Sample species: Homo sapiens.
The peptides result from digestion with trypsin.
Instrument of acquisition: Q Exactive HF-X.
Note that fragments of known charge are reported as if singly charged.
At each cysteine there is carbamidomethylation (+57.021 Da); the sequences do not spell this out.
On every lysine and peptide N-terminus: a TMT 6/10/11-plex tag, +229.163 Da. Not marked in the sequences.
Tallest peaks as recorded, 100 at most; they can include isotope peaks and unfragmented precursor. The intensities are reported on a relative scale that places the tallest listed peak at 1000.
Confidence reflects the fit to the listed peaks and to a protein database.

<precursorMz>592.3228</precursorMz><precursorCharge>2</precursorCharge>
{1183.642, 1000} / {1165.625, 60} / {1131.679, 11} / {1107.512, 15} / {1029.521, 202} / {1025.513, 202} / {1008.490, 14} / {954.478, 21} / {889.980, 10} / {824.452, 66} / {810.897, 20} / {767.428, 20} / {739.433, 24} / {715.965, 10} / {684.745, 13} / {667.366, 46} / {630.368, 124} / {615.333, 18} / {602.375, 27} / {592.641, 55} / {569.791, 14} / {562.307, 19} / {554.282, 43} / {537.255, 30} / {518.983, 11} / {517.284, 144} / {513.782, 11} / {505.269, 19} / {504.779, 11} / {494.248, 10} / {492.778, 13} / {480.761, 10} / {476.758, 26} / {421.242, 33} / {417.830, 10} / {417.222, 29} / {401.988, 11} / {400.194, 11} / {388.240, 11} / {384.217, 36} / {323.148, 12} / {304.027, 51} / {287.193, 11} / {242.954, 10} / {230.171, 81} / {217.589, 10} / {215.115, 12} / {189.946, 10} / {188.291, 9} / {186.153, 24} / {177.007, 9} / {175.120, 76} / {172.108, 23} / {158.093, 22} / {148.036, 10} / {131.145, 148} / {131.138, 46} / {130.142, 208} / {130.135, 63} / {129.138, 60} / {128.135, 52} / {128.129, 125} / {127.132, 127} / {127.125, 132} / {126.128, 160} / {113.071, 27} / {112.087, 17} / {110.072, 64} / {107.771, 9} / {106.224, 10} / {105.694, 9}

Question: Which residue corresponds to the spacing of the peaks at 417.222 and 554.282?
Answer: The residue mass of histidine (H) is 137.059, which matches the gap of 137.060.

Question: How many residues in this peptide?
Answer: 9 residues long.

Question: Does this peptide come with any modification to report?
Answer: No, none.

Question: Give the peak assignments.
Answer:
| m/z | ion |
|---|---|
| 110.072 | H immonium |
| 112.087 | R-NH3 immonium |
| 126.128 | reporter ion |
| 127.125 | reporter ion |
| 127.132 | reporter ion |
| 128.129 | reporter ion |
| 128.135 | reporter ion |
| 129.138 | reporter ion |
| 130.135 | reporter ion |
| 130.142 | reporter ion |
| 131.138 | reporter ion |
| 131.145 | reporter ion |
| 158.093 | y(1)-NH3 |
| 175.120 | y(1) |
| 215.115 | y(2)-NH3 |
| 230.171 | intact tag |
| 287.193 | b(1) |
| 323.148 | int. HGQ |
| 384.217 | b(5) 2+ |
| 388.240 | b(2) |
| 400.194 | y(4)-NH3 |
| 417.222 | y(4) |
| 476.758 | b(7) 2+ |
| 505.269 | b(8) 2+ |
| 517.284 | b(3) |
| 537.255 | y(5)-NH3 |
| 554.282 | y(5) |
| 602.375 | a(4) |
| 630.368 | b(4) |
| 667.366 | y(6) |
| 739.433 | a(5) |
| 767.428 | b(5) |
| 824.452 | b(6) |
| 1183.642 | parent |

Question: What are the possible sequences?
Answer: GTEIHGQGR
Conf.: near certain
Other contenders: n/a